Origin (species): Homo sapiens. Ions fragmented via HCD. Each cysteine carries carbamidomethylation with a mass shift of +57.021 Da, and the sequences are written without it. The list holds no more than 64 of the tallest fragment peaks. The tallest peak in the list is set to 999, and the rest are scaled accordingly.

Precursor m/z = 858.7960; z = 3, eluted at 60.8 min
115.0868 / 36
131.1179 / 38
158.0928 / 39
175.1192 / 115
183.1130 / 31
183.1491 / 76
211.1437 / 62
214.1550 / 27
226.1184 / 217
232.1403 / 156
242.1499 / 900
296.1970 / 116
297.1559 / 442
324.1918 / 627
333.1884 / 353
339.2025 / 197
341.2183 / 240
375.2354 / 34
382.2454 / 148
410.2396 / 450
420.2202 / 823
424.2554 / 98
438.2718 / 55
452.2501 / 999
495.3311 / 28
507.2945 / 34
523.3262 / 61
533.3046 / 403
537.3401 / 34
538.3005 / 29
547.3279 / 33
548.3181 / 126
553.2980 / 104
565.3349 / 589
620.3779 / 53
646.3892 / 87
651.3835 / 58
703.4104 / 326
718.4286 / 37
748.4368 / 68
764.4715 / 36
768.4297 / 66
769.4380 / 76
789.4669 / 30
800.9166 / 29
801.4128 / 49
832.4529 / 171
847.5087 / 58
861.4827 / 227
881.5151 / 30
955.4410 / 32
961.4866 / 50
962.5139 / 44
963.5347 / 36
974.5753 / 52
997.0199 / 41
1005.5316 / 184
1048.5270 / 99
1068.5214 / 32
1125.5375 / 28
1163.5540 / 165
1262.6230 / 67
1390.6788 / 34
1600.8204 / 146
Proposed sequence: (pyro)-QVLQLPQALPIQVDSEEGLLSTGR
Confidence: 99%
Mods: cyclisation to pyroglutamate on the N-terminus | Molecular formula: C113H188N30O38 | Precursor mass error: -1.5 ppm | Intensity explained: 89% | Bonds covered: 18 of 23
Matched peaks: 175.1192 = y1; 232.1403 = y2; 333.1884 = y3; 420.2202 = y4; 533.3046 = y5; 646.3892 = y6; 703.4104 = y7; 832.4529 = y8; 961.4866 = y9; 1048.5270 = y10; 1163.5540 = y11; 1262.6230 = y12; 1390.6788 = y13; 1600.8204 = y15; 800.9166 = y15^2; 1005.5316 = y19^2; 324.1918 = b3; 452.2501 = b4; 565.3349 = b5; 861.4827 = b8; 974.5753 = b9; 158.0928 = y1-17; 997.0199 = y19-17^2; 547.3279 = b5-18; 183.1130 = a2; 296.1970 = a3; 424.2554 = a4; 537.3401 = a5; 183.1491 = int LP-28; 211.1437 = int LP; 214.1550 = int LQ-28; 226.1184 = int PQ; 242.1499 = int LQ; 297.1559 = int PQA; 339.2025 = int QLP; 341.2183 = int VLQ; 410.2396 = int LPQA; 438.2718 = int PIQV; 507.2945 = int PQALP; 553.2980 = int PIQVD; 620.3779 = int PQALPI; 801.4128 = y15^2 isotope